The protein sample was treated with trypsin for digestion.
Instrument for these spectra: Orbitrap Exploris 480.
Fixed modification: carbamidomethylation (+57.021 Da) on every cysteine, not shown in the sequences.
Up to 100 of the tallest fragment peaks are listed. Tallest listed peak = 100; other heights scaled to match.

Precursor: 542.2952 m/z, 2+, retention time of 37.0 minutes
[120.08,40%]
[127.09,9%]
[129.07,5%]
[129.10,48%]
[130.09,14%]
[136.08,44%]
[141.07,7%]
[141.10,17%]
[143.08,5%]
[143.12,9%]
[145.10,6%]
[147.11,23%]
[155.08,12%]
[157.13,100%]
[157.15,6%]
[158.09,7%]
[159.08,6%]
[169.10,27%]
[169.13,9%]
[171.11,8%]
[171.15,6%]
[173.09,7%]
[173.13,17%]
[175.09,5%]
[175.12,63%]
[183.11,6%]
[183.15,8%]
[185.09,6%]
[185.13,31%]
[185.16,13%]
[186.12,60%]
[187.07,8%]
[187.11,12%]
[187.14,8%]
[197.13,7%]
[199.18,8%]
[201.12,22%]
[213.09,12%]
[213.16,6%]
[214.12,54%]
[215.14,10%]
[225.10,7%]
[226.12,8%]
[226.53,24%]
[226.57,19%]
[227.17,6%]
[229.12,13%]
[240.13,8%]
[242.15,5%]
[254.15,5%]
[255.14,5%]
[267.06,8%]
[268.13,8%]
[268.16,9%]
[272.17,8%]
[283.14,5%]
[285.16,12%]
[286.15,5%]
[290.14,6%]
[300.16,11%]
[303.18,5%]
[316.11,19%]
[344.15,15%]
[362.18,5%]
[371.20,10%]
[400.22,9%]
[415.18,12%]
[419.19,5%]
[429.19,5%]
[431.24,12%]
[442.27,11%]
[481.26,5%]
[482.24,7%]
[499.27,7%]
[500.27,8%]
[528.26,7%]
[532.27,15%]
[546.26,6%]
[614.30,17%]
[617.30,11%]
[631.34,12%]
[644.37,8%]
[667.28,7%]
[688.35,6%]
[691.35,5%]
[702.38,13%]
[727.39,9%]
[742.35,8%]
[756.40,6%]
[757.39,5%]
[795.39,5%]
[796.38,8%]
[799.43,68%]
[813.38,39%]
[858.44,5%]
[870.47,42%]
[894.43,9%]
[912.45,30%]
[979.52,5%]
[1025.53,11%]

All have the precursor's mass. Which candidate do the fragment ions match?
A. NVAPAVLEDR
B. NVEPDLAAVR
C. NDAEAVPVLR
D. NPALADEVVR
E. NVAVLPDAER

Answer: A (NVAPAVLEDR).

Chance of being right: 99%
Assigned peaks: y7 = 799.43, y1 = 175.12, a2 = 186.12, b2 = 214.12, y8 = 870.47, y4 = 532.27, y6 = 702.38, y5 = 631.34, b3 = 285.16, int. VAP = 268.16, y7^2 = 400.22, b3-17 = 268.13, int. APA = 240.13, y1-17 = 158.09, y2 = 290.14, y3 = 419.19